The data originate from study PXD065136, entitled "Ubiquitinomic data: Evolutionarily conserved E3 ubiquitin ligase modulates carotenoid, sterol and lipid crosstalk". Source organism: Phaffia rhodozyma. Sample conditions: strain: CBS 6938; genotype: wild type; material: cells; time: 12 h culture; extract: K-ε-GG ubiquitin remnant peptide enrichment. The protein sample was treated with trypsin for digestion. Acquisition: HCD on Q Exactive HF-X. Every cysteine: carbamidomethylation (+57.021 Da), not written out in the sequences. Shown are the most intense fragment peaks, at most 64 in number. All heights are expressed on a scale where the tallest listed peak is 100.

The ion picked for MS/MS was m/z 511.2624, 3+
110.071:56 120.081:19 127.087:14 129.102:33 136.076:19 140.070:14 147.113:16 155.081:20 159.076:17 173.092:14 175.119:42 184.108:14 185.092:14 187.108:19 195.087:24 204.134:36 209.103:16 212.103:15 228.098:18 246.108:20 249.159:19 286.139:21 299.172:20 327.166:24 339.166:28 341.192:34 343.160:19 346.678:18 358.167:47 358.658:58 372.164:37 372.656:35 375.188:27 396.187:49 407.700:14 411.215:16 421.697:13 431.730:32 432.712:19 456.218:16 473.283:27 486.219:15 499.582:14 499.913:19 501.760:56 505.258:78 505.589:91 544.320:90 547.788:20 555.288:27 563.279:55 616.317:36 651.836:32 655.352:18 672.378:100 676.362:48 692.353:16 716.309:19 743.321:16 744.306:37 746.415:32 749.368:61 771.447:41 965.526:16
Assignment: QTAHEGHVQANALR, near certain, 99%
Modifications: none
Chemical formula: C63H102N24O21
Calculated mass: 1530.7651 Da
Mass error: +0.2 ppm
Bonds covered: 9 of 13
From protein: MICOS complex subunit (A0A0F7SKQ0)
Species: Phaffia rhodozyma
Neutral mass: 1530.765 Da
Residues whose order the peaks leave open: Q1-T2, G6-H7, N11-L13
Interpreted peaks:
* 110.071 = immonium H
* 155.081 = int TA-H2O
* 173.092 = int TA
* 175.119 = y1
* 195.087 = int GH
* 209.103 = int AH
* 212.103 = b2-H2O
* 299.172 = int VQA
* 372.164 = b7-H2O++
* 372.656 = b7-NH3++
* 411.215 = y11+++
* 421.697 = b8-H2O++
* 473.283 = y4
* 486.219 = b9-NH3++
* 505.258 = parent-H2O+++
* 505.589 = parent-NH3+++
* 544.320 = y5
* 547.788 = y10++
* 616.317 = y11++
* 651.836 = y12++
* 655.352 = y6-NH3
* 672.378 = y6
* 743.321 = b7-H2O
* 744.306 = b7-NH3
* 771.447 = y7
* 965.526 = y9